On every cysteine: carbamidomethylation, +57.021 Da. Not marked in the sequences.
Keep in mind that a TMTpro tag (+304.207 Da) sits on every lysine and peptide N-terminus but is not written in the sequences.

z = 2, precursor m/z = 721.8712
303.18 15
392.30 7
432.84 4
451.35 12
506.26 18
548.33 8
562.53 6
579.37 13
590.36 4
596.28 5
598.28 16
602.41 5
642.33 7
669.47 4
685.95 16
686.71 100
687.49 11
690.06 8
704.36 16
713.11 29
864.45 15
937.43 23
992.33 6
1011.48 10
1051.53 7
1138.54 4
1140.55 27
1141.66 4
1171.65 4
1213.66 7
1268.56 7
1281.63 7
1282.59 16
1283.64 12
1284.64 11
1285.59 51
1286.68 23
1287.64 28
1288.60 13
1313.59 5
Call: SNPNFFEQR
ID confidence: near certain, 99%
Also possible: n/a
Modified residues: only the fixed ones
Chemical formula: C58[13C]7H96N16[15N]2O19
Monoisotopic mass: 1441.7275 Da
Error: +0.3 ppm
Explained intensity: 30%
Bonds covered: 6 of 8
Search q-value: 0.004
Protein: AF4/FMR2 family member 4 (AFF4, Q9UHB7)
Species: Homo sapiens
Neutral mass: 1441.728 Da
Order not fixed by the main ion series: P3-F5
Fragment assignments: 713.11 prec-H2O++, 1140.55 b(7), 937.43 y(7), 506.26 b(2), 864.45 b(5), 303.18 y(2), 579.37 y(4), 1011.48 b(6), 392.30 b(1), 1268.56 b(8), 1051.53 y(8), 1141.66 b(7) 13C

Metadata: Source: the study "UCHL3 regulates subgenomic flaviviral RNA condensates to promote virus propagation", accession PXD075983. Derived from Homo sapiens. Conditions of this sample: strain: HEK293; material: streptavidin pulldown of cell lysate; extract: biotinylated proteins (BASU proximity labelling, streptavidin enrichment); mixed conditions: ZIKV sfRNA-BoxB or control RNA motif, Zika virus or mock infection. The digesting enzyme was trypsin. Instrument: Q Exactive HF; fragmentation: CID. Low-resolution MS/MS; allow 0.5 m/z on fragment masses.